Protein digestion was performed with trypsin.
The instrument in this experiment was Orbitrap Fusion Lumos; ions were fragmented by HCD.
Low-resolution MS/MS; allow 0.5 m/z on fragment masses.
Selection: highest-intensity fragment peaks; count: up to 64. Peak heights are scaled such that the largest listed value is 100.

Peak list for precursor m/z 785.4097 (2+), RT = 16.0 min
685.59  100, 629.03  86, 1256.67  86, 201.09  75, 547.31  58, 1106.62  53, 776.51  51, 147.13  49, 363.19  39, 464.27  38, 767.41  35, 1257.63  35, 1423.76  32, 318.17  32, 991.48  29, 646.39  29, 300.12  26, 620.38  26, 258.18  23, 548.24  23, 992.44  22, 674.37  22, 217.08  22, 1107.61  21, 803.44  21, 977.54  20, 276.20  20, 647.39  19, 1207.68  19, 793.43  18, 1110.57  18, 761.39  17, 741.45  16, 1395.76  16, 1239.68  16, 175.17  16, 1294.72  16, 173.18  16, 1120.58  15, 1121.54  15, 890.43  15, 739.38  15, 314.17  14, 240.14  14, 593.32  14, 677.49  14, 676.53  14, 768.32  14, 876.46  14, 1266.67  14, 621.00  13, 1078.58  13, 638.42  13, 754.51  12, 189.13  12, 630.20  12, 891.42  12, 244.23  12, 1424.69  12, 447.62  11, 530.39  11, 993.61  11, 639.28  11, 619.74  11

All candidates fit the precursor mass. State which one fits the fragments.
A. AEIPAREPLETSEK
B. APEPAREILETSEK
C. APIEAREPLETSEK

A (AEIPAREPLETSEK). b and y ions that find a matching peak: 19 for A, 11 for B and 14 for C.

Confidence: firm
Explained peaks:
y1 147.13
y2 276.20
y3 363.19
y4 464.27
y5 593.32
y7 803.44
y11 1256.67
y11(2+) 629.03
y12(2+) 685.59
b2 201.09
b3 314.17
b6 638.42
b7 767.41
b9 977.54
b10 1106.62
b11 1207.68
b12 1294.72
b13 1423.76
y2-18 258.18
y11-17 1239.68
b6-18 620.38
a2 173.18
a10 1078.58
a12 1266.67
a13 1395.76
parent-18(2+) 776.51
b7 13C 768.32
b10 13C 1107.61
y11 13C 1257.63
b13 13C 1424.69